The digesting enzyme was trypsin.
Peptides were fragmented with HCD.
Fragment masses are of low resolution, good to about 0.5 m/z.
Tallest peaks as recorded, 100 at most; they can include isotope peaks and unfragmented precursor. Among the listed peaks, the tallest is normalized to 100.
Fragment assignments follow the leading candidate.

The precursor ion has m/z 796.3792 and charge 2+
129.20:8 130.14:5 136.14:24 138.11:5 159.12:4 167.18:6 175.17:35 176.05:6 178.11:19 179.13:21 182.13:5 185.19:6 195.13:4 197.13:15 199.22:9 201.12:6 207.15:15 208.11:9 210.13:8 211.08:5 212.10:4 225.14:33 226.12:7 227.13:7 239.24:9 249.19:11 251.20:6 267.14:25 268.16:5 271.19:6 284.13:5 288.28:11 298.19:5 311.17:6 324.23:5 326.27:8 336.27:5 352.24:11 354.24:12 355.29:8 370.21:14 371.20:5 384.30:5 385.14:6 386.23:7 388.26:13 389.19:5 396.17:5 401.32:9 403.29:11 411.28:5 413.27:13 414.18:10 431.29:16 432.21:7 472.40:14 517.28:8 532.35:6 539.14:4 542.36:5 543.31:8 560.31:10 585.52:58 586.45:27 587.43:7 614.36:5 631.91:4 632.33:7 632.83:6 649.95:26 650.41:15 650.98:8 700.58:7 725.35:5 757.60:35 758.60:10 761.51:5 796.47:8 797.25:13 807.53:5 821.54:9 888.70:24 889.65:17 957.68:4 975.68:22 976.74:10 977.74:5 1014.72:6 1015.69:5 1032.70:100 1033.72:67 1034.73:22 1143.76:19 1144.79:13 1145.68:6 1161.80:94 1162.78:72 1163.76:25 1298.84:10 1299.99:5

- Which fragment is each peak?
  1032.70 y10 | 1161.80 y11 | 1162.78 y11+i | 1033.72 y10+i | 585.52 y5 | 175.17 y1 | 757.60 y7 | 586.45 y5+i | 649.95 y12²⁺ | 136.14 Imm-Y | 888.70 y8 | 975.68 y9 | 179.13 a1 | 1143.76 y11-H2O | 889.65 y8+i | 431.29 b3 | 207.15 b1 | 472.40 y4 | 1144.79 y11-H2O+i | 413.27 b3-H2O | 403.29 a3 | 288.28 y2 | 758.60 y7+i | 560.31 b4 | 1298.84 y12 | 976.74 y9+i | 401.32 y3 | 700.58 y6 | 1014.72 y10-H2O | 532.35 a4 | 384.30 y3-NH3 | 542.36 b4-H2O | 1299.99 y12+i | 957.68 y9-H2O

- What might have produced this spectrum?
  [+43.0058]-YSHEGSMGDIALLR
Match probability: 0.90

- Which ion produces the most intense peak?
  m/z 1032.70 is identified as y10, representing the last 10 residues (GSMGDIALLR), charge 1+.